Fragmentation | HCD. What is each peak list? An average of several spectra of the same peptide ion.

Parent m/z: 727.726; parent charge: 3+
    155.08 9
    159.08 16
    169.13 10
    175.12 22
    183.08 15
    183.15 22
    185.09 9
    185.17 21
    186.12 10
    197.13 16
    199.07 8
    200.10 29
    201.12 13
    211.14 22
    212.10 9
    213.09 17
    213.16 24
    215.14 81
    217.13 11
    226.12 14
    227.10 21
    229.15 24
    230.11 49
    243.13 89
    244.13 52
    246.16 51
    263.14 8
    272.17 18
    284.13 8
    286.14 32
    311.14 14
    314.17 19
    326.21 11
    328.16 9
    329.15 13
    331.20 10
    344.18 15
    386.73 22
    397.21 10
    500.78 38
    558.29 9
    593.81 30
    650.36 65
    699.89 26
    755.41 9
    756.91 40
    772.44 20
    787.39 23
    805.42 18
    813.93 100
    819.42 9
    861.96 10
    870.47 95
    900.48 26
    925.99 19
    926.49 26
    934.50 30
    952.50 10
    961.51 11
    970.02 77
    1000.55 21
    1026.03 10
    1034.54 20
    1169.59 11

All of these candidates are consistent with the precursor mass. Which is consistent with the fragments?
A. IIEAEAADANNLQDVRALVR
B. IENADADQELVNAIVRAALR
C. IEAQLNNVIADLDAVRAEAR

C, i.e. IEAQLNNVIADLDAVRAEAR.

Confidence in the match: almost certain
Assigned peaks: 175.12 y1, 246.16 y2, 772.44 y7, 386.73 y7++, 1000.55 y9, 500.78 y9++, 558.29 y10++, 593.81 y11++, 650.36 y12++, 699.89 y13++, 756.91 y14++, 813.93 y15++, 870.47 y16++, 934.50 y17++, 970.02 y18++, 1034.54 y19++, 243.13 b2, 314.17 b3, 1169.59 y11-NH3, 805.42 y15-NH3++, 861.96 y16-NH3++, 925.99 y17-NH3++, 961.51 y18-NH3++, 1026.03 y19-NH3++, 215.14 a2, 185.17 internal VI-CO, 200.10 internal AQ, 213.16 internal VI, 286.14 internal DAV, 311.14 internal EAQ-H2O, 328.16 internal NNV, 329.15 internal EAQ, 926.49 y17-NH3++ isotope